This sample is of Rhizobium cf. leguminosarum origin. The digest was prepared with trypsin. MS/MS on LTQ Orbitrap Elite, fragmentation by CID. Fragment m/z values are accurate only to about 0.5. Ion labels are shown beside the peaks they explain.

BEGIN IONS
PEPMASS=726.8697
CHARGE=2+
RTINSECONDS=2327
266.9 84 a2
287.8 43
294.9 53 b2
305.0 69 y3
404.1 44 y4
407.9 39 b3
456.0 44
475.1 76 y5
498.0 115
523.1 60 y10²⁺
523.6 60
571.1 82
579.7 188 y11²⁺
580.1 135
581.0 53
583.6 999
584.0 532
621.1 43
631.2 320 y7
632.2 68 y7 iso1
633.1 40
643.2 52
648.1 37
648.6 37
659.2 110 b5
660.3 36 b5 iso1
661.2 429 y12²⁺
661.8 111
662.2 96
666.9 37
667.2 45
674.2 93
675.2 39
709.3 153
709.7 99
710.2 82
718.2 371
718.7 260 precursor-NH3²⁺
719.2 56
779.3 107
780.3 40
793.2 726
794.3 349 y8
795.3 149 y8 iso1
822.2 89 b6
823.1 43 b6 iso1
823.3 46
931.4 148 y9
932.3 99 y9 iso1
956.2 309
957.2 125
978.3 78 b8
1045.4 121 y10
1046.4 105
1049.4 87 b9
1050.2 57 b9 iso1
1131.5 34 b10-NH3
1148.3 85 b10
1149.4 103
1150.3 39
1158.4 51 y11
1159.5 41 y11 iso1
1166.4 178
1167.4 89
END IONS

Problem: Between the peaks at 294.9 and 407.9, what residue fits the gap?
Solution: Difference 113.0, in line with leucine or isoleucine (L/I) (residue mass 113.1).

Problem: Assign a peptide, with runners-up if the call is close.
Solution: MYLNHYGVAVGTK, 99%

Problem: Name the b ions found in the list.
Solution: b2, b3, b5, b6, b8, b9 and b10.

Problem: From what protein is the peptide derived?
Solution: Sarcosine oxidase subunit alpha (A4U53_05055, A0A179BGB1, Rhizobium leguminosarum), residues 315 to 327; the same sequence is also encoded elsewhere (other genes: 18).

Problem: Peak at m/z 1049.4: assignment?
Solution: That peak, m/z 1049.4, is b9: the first 9 residues (MYLNHYGVA), charge 1+.